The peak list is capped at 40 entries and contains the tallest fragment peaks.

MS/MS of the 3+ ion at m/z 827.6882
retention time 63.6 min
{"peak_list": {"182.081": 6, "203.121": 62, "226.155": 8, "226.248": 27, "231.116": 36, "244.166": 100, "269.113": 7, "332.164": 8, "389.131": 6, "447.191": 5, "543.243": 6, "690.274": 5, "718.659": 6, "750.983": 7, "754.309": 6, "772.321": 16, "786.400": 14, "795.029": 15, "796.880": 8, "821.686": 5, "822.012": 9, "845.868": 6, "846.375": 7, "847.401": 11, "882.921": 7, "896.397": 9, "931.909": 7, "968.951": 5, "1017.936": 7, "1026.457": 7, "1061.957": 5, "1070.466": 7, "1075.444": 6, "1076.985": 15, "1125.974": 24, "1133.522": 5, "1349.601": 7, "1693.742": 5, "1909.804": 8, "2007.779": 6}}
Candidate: MVTDGDATSEVS[+79.9663]DGLHPSSGVDPK, tentative or MVTDGDATS[+79.9663]EVSDGLHPSSGVDPK, tentative
These differ only in where the modification sits.
Labelled peaks (best match):
- 203.121: a2
- 226.155: y2-H2O
- 231.116: b2
- 244.166: y2
- 332.164: b3
- 389.131: internal TDGD
- 447.191: b4
- 543.243: internal PSSGVD
- 690.274: b7
- 750.983: y22^3
- 786.400: y8
- 795.029: precursor-H3PO4^3
- 796.880: y16-H3PO4^2
- 821.686: precursor-H2O^3
- 822.012: precursor-NH3^3
- 845.868: y16^2
- 846.375: y16^2 M+1
- 847.401: y17-H3PO4^2
- 882.921: y18-H3PO4^2
- 896.397: y17^2
- 931.909: y18^2
- 968.951: y20-H3PO4^2
- 1017.936: y20^2
- 1026.457: y21-H3PO4^2
- 1070.466: b22-H3PO4^2
- 1075.444: y21^2
- 1076.985: y22-H3PO4^2
- 1125.974: y22^2

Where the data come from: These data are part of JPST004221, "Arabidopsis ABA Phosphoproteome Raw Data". The analysed material came from Arabidopsis thaliana. Sample conditions: strain: Col-0; genotype: wild type; material: root; treatment: abscisic acid (ABA); dose: 50 µM; time: 0 min; extract: phosphopeptide enrichment (HAMMOC). Digest: trypsin. Peptides were fragmented with HCD and the spectra were recorded on Q Exactive.